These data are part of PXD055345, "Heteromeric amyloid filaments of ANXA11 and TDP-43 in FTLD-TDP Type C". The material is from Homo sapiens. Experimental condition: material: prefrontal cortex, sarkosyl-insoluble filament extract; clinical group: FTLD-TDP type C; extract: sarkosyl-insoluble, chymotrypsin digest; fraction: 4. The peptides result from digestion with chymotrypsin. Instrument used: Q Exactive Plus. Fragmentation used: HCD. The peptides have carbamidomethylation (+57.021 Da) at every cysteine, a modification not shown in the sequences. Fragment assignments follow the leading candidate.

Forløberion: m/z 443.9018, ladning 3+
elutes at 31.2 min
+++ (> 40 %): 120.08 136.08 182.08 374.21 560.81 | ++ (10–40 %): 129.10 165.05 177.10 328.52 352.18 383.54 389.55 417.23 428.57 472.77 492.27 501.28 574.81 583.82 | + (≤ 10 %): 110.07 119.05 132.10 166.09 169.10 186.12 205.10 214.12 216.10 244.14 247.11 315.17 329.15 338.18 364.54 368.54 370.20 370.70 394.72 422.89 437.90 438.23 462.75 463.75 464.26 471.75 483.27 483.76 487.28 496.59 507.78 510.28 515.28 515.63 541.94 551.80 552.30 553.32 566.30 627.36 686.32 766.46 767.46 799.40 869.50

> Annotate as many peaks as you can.
120.08 [F immonium], 136.08 [Y immonium], 182.08 [y1], 244.14 [b2], 329.15 [y2], 352.18 [b6(2+)], 437.90 [precursor-H2O(3+)], 438.23 [precursor-NH3(3+)], 464.26 [b8-NH3(2+)], 472.77 [b8(2+)], 492.27 [b9-H2O(2+)], 501.28 [b9(2+)], 566.30 [b10-NH3(2+)], 574.81 [b10(2+)], 686.32 [b6-NH3], 799.40 [b7-NH3]

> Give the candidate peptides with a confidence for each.
RSSRSEIKGFY (0.99)

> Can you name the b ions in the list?
b2, b6, b8, b9 and b10.

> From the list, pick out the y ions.
y1 and y2.

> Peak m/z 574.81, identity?
Assignment for m/z 574.81: b10(2+), i.e. the first 10 residues (RSSRSEIKGF), charge 2+.